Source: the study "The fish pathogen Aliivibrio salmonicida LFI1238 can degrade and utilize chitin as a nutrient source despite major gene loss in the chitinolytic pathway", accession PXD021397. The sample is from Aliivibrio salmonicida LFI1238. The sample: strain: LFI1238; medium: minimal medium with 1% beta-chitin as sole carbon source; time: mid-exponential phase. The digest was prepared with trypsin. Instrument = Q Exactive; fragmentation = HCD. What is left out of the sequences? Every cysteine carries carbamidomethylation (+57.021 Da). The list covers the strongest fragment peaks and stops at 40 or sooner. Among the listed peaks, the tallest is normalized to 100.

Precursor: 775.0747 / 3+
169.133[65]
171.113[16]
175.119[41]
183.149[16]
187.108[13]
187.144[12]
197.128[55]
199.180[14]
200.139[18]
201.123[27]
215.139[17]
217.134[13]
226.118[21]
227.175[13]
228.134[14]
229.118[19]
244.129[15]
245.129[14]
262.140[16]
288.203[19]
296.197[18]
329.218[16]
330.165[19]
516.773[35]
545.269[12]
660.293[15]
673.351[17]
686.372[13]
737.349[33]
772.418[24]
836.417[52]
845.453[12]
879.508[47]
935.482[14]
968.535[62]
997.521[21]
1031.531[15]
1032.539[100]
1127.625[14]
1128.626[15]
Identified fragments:
262.14  y2 +DK
737.35  y6
836.42  y7 +V
935.48  y8 +V
1032.54  y9 +P
516.77  y9^2
187.11  b2 +VS
244.13  b3 +G
686.37  b7
673.35  y6-CH4SO
772.42  y7-CH4SO
968.54  y9-CH4SO
226.12  b3-H2O
997.52  b10-H2O
296.20  int PVV
330.17  int TLD
Shortlist: {"VSGITLDIESYLPVVSM(+15.99)QIDK": 0.90}
Molecular formula: C103H171N23O35S | Theoretical neutral mass: 2322.2029 Da | Precursor error: -0.3 ppm | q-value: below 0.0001 | From protein: Toluene tolerance protein Ttg2C (VSAL_I0507, B6EMB1) | Residues: 69-89 | Protein's organism: Aliivibrio salmonicida | Observed mass: 2322.202 Da | Residues the ladder does not order: V1-S2, I4-D7, I8-L12, S16-I19, D20-K21
Probably co-isolated: TPEHIAPVWYFTPFYAILR (3+, m/z 774.41): y1 175.12, y2 288.20, b8 845.45, y7 879.51, b9 1031.53, y9 1127.63